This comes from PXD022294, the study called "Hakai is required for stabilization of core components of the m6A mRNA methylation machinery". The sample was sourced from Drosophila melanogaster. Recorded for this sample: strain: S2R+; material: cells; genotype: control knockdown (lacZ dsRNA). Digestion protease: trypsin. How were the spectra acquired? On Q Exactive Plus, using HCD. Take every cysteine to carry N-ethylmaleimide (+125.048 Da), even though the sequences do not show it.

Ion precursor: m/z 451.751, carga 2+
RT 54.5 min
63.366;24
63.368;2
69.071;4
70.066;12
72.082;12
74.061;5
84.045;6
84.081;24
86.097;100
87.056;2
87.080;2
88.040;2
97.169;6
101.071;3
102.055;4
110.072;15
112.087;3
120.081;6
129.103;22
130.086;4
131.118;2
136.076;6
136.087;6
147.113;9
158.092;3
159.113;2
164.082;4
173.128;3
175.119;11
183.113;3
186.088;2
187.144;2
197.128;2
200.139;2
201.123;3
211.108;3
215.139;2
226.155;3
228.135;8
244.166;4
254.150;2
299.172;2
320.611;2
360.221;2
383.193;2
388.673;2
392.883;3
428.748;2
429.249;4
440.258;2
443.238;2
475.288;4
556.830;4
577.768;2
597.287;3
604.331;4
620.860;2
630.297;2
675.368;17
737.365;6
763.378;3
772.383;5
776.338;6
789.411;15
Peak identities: y1 +K = 147.113 | y4 +NLT = 475.288 | y5 +E = 604.331 | y6 +A = 675.368 | y7 +N = 789.411 | b2 +IN = 228.135 | b3 +A = 299.172 | y1-H2O = 129.103 | y1-NH3 = 130.086 | y7-NH3 = 772.383 | b2-NH3 = 211.108 | a2 = 200.139 | precursor-NH3++ = 443.238 | internal-NA-CO = 158.092 | internal-NA = 186.088 | internal-LT-CO = 187.144 | internal-LT-H2O = 197.128 | internal-LT = 215.139 | imm T = 74.061 | imm E-H2O = 84.045 | imm K-NH3 = 84.081 | imm L/I = 86.097 | imm N = 87.056 | imm E = 102.055
Candidates:
1. INAENLTK	almost certain, 99%
Modifications: none
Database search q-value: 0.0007
Protein match: Protein xmas (xmas, Q9U3V9)
Protein positions: 345-352
Organism: Drosophila melanogaster